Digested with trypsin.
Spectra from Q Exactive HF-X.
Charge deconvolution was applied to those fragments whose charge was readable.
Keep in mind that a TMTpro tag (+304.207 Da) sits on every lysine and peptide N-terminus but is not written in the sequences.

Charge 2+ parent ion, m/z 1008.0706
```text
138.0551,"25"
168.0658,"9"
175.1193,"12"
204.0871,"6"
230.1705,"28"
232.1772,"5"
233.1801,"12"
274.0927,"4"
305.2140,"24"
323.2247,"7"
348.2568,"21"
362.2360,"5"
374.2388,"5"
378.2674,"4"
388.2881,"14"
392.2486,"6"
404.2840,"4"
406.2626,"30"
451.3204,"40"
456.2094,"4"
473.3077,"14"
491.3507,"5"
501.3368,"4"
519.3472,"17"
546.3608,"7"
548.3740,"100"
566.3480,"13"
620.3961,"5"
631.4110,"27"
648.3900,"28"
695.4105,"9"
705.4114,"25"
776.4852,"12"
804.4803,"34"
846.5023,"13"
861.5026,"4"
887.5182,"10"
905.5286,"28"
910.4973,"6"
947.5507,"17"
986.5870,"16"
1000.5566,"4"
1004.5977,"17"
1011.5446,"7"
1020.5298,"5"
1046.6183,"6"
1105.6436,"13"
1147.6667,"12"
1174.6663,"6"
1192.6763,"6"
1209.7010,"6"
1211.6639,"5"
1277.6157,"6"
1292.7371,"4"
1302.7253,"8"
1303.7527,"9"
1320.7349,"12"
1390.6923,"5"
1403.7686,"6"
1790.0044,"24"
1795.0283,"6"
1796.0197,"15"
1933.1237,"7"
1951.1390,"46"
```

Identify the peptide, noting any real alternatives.
TIEGVTVTSQM[+15.9949]PK (0.99)

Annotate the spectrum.
y1 451.32 | y2 548.37 | y3 695.41 | y5 910.50 | y6 1011.54 | y8 1211.66 | b1 406.26 | b2 519.35 | b3 648.39 | b4 705.41 | b5 804.48 | b6 905.53 | b7 1004.60 | b8 1105.64 | b9 1192.68 | b10 1320.73 | y3-CH4SO 631.41 | y5-CH4SO 846.50 | y6-CH4SO 947.55 | y7-CH4SO 1046.62 | y8-CH4SO 1147.67 | y10-CH4SO 1303.75 | b2-H2O 501.34 | b6-H2O 887.52 | b7-H2O 986.59 | b9-H2O 1174.67 | b10-H2O 1302.73 | b11-CH4SO 1403.77 | a1 378.27 | a2 491.35 | a3 620.40 | a5 776.49 | a10 1292.74 | cleaved tag 305.21

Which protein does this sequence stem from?
AP-3 complex subunit mu-2 (AP3M2, P53677), residues 304 to 316.

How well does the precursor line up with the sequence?
The calculated m/z equals 1008.0706; accordingly, the error equals 0.0 ppm.

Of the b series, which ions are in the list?
b1, b2, b3, b4, b5, b6, b7, b8, b9 and b10.